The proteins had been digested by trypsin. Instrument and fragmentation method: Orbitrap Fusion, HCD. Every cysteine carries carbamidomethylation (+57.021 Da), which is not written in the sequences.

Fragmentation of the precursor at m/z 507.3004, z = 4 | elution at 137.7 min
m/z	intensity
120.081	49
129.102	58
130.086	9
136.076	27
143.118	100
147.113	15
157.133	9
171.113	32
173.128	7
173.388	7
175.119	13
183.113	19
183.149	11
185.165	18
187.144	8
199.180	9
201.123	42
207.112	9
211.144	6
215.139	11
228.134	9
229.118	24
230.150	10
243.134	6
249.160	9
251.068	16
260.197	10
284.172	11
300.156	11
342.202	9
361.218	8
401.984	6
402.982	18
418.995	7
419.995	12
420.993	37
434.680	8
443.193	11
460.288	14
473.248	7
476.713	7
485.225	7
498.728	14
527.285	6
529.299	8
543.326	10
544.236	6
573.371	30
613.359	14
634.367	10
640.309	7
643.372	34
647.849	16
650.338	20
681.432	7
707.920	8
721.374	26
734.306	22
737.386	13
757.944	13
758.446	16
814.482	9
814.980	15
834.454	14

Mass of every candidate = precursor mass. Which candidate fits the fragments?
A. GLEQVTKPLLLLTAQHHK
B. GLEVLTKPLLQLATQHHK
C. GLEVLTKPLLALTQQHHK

Best fit: B
Tally of matched b and y ions: 7 for A, 12 for B and 9 for C.

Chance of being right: 0.99
Explained peaks:
- 143.12: a2
- 129.10: y1-H2O
- 643.37: y11++
- 171.11: b2
- 721.37: y6
- 650.34: y5
- 758.45: y13++ iso1
- 814.98: y14++ iso1
- 147.11: y1
- 613.36: b6
- 834.45: y7
- 757.94: y13++
- 284.17: y2
- 300.16: b3
- 634.37: y11-H2O++
- 543.33: y14+++
- 814.48: y14++
- 342.20: int LEV
- 130.09: y1-NH3
- 529.30: y9-H2O++
- 473.25: y8-NH3++